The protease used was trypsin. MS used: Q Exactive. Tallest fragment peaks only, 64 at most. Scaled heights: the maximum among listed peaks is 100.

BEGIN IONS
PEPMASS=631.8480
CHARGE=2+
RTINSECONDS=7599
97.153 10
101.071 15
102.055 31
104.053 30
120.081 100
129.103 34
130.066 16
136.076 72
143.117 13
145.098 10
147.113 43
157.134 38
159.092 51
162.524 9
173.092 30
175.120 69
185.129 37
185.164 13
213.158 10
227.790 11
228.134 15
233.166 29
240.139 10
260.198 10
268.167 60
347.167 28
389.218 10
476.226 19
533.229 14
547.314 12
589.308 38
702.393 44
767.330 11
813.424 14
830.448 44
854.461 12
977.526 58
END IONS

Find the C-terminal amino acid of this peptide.
Arginine, symbol R.

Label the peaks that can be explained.
  175.120 y1
  476.226 y3
  589.308 y4
  702.393 y5
  830.448 y6
  977.526 y7
  173.092 b2
  813.424 y6-17
  268.167 b3-18
  145.098 a2
  389.218 internal LFQ
  101.071 imm Q
  120.081 imm F
  159.092 imm W

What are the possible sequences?
ATLFQLLWDR (firm, 99%)

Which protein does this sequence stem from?
Monooxygenase, FAD-binding protein (Pden_3613, A1B836), residues 100 to 109.

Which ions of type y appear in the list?
y1, y3, y4, y5, y6 and y7.

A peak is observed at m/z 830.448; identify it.
Ion y6 is the peak at m/z 830.448: the last 6 residues (QLLWDR), charge 1+.

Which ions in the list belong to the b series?
b2.